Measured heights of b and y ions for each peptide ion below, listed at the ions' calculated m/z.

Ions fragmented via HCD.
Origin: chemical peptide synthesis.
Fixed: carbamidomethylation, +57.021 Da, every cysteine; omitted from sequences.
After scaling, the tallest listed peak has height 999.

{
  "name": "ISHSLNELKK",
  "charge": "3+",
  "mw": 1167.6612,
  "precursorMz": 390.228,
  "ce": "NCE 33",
  "Mz": [831.49, 147.11, 275.21, 388.29, 484.78, 528.30, 631.38, 425.21, 517.33, 338.18, 201.12, 744.46, 781.38, 194.65, 538.30, 652.34, 416.25, 372.73, 316.19, 511.79, 968.55],
  "h": [999, 899, 869, 480, 440, 440, 430, 380, 330, 280, 240, 230, 210, 150, 90, 90, 50, 40, 20, 20, 20],
  "ann": ["y7", "y1", "y2", "y3", "y8^2", "y9^2", "y5", "b4", "y4", "b3", "b2", "y6", "b7", "y3^2", "b5", "b6", "y7^2", "y6^2", "y5^2", "b9^2", "y8"]
}

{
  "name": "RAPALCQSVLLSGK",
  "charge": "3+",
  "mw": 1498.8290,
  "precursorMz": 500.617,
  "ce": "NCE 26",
  "Mz": [509.32, 396.24, 703.43, 517.33, 831.49, 616.40, 291.17, 669.35, 404.25, 335.18, 442.72, 496.27, 255.16, 991.52, 797.41, 204.13, 884.44, 983.51, 228.15, 399.21, 416.25, 492.26, 147.11, 548.80, 552.81, 1096.59],
  "h": [999, 589, 559, 360, 350, 240, 210, 210, 180, 150, 120, 120, 110, 100, 80, 60, 60, 40, 30, 30, 30, 30, 20, 20, 20, 20],
  "ann": ["b5", "b4", "y7", "y5", "y8", "y6", "y3", "b6", "y4", "b6^2", "b8^2", "y9^2", "b5^2", "y9", "b7", "y2", "b8", "b9", "b2", "b7^2", "y8^2", "b9^2", "y1", "b10^2", "y10^2", "b10"]
}

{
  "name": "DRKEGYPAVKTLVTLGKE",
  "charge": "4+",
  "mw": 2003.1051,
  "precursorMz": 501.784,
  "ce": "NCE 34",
  "Mz": [148.06, 547.31, 333.18, 375.18, 628.38, 749.36, 446.26, 276.16, 419.26, 646.38, 459.23, 623.33, 508.76, 572.81, 529.27, 453.59, 586.29, 423.71, 679.88, 415.89, 1016.52, 579.86, 860.51, 759.46, 274.16, 265.14, 272.14, 486.61, 729.41, 293.65, 544.34, 917.45, 223.63, 779.93, 520.29, 1087.67],
  "h": [999, 829, 799, 440, 440, 420, 410, 350, 340, 280, 250, 250, 220, 210, 150, 140, 140, 130, 120, 110, 110, 90, 90, 70, 60, 50, 50, 50, 50, 40, 40, 40, 30, 30, 20, 20],
  "ann": ["y1", "y5", "y3", "b6^2", "y12^2", "b6", "y4", "y2", "y12^3", "y6", "b8^2", "b11^2", "b9^2", "b10^2", "b4", "b12^3", "b5", "b7^2", "b12^2", "b11^3", "b9", "y11^2", "y8", "y7", "y5^2", "b4^2", "b2", "b13^3", "b13^2", "b5^2", "y10^2", "b8", "y4^2", "b14^2", "b14^3", "y10"]
}

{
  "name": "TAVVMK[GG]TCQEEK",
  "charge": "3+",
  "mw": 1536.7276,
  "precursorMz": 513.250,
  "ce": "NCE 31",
  "Mz": [584.26, 173.09, 794.33, 633.79, 518.74, 1036.47, 683.33, 1167.51, 693.29, 272.16, 147.11, 276.16, 405.20, 533.26, 502.27, 371.23, 372.71, 718.85, 203.10, 397.67, 1266.58, 347.15],
  "h": [999, 889, 699, 490, 350, 320, 280, 280, 270, 240, 180, 120, 80, 80, 60, 50, 40, 40, 20, 20, 20, 10],
  "ann": ["y8^2", "b2", "y6", "y9^2", "y7^2", "y7", "y10^2", "y8", "y5", "b3", "y1", "y2", "y3", "y4", "b5", "b4", "b6^2", "y11^2", "y3^2", "y6^2", "y9", "y5^2"]
}

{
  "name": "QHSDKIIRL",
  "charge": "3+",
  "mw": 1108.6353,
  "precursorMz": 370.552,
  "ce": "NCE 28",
  "Mz": [401.29, 514.37, 288.20, 422.77, 491.30, 321.74, 257.69, 468.18, 642.47, 266.12, 379.25, 489.78, 844.53, 132.10, 201.15, 757.49],
  "h": [999, 390, 250, 80, 80, 60, 40, 30, 30, 20, 20, 20, 20, 10, 10, 10],
  "ann": ["y3", "y4", "y2", "y7^2", "y8^2", "y5^2", "y4^2", "b4", "y5", "b2", "y6^2", "b8^2", "y7", "y1", "y3^2", "y6"]
}

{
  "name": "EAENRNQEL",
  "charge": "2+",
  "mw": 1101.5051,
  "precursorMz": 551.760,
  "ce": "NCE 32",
  "Mz": [902.43, 773.39, 132.10, 842.38, 714.32, 201.09, 973.47, 971.42, 600.27],
  "h": [999, 689, 609, 380, 310, 280, 270, 230, 200],
  "ann": ["y7", "y6", "y1", "b7", "b6", "b2", "y8", "b8", "b5"]
}

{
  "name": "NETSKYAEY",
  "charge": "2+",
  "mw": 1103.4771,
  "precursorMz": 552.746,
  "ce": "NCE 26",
  "Mz": [861.40, 182.08, 244.09, 760.35, 923.41, 794.37, 345.14, 673.32, 311.12, 462.21, 723.33, 990.44, 545.22, 382.16, 431.20, 432.17, 560.27, 495.72],
  "h": [999, 669, 589, 370, 350, 150, 90, 90, 60, 60, 50, 40, 30, 20, 20, 20, 20, 10],
  "ann": ["y7", "y1", "b2", "y6", "b8", "b7", "b3", "y5", "y2", "b8^2", "b6", "y8", "y4", "y3", "y7^2", "b4", "b5", "y8^2"]
}

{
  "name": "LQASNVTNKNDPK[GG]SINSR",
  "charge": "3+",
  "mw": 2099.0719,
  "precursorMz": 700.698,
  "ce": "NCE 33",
  "Mz": [915.50, 929.97, 242.15, 458.25, 576.31, 744.38, 894.45, 1144.57, 1030.53, 313.19, 376.19, 850.94, 693.86, 793.92, 1185.59, 489.28, 636.84, 1487.76, 818.45, 1272.67, 994.00, 1386.71, 262.15, 175.12, 613.33],
  "h": [999, 779, 579, 509, 310, 290, 290, 240, 150, 130, 130, 130, 110, 110, 80, 70, 70, 70, 60, 60, 50, 50, 40, 30, 30],
  "ann": ["y7", "y16^2", "b2", "y7^2", "y5", "y12^2", "y15^2", "y9", "y8", "b3", "y3", "y14^2", "y11^2", "y13^2", "b11", "y4", "y10^2", "y12", "y6", "y10", "y17^2", "y11", "y2", "y1", "b6"]
}